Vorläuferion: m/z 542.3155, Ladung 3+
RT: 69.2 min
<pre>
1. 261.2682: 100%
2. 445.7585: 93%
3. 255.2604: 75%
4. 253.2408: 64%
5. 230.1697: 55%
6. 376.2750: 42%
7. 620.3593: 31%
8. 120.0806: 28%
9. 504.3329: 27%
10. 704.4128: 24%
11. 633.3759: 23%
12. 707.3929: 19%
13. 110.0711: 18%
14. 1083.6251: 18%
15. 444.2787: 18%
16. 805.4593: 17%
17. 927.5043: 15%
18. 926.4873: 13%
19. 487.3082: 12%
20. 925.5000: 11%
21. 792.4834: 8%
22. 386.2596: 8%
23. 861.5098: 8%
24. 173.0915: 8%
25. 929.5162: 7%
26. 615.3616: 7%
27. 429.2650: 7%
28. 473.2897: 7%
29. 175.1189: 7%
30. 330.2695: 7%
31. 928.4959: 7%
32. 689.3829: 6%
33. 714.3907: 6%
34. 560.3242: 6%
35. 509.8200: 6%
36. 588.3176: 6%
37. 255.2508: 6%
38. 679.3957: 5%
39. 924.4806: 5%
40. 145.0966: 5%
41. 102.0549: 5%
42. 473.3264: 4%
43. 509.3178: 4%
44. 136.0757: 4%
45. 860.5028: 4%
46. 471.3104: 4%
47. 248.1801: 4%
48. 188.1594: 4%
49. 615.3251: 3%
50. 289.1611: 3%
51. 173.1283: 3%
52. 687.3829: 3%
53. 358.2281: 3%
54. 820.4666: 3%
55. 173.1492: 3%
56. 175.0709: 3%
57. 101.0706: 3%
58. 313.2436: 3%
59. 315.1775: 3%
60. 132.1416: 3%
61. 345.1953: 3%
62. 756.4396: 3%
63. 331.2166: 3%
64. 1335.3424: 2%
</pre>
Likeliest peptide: FK(tmt)DSLTAEQK(tmt) (prob. 0.99)
Theoretical neutral mass: 1623.9238 Da; Precursor mass error: +0.6 ppm; Share of listed intensity explained: 35%; Cleavages seen: 7 of 9; Source protein: HMG box domain-containing protein (MGAL_10B020397, A0A8B6ENN9); Residues: 125-134; Taxon: Mytilus galloprovincialis; Order taken from the database: F1-D3
Assignments:
- 101.0706: imm(Q)
- 102.0549: imm(E)
- 120.0806: imm(F)
- 230.1697: tag ion
- 345.1953: b4-H2O++
- 376.2750: y1
- 487.3082: y2-NH3
- 504.3329: y2
- 560.3242: internal K(tmt)DS
- 615.3616: y3-H2O
- 620.3593: b3
- 633.3759: y3
- 679.3957: a4
- 687.3829: y4-NH3
- 689.3829: b4-H2O
- 704.4128: y4
- 707.3929: b4
- 805.4593: y5

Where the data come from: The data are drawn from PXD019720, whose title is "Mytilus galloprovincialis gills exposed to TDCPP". The sample was taken from Mytilus galloprovincialis. Protease for the digest: trypsin. Measurements were performed with LTQ Orbitrap Elite as the instrument.